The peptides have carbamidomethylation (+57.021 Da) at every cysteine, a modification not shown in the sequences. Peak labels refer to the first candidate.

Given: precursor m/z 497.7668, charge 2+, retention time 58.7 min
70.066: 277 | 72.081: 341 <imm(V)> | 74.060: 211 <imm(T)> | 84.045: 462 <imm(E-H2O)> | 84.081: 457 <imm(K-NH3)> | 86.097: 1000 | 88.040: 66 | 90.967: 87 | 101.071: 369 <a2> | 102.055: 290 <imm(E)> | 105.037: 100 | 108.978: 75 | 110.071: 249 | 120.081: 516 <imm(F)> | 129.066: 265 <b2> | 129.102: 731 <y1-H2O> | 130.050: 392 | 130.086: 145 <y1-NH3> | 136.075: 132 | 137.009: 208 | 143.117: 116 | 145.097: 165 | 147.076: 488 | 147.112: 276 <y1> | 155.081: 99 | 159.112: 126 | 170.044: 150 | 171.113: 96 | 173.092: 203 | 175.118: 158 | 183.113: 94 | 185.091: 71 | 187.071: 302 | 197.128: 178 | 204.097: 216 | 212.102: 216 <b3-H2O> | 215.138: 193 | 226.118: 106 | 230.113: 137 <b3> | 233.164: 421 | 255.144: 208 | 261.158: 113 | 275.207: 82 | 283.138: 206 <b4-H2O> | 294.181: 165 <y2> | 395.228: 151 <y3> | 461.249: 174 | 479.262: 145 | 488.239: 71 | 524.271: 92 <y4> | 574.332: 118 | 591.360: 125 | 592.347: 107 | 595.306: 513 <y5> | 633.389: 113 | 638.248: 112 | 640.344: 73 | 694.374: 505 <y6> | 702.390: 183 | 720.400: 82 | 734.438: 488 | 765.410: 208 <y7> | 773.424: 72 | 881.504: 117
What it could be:
* GATAVAETFK, probability 90%
Elemental formula: C44H71N11O15
Precursor mass error: +6.0 ppm
Explained intensity: 43%
Cleavages seen: 8 of 9
Neutral mass: 993.519 Da
Order taken from the database: G1-A2

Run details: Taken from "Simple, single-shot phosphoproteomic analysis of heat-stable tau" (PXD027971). Species in the dataset: Macaca mulatta and Rattus norvegicus. Sample details: material: dorsolateral prefrontal cortex; time: 15.5 years of age; age group: young; extract: heat-stable fraction, total lysate (unenriched). The digesting enzyme was trypsin. Instrument | Q Exactive.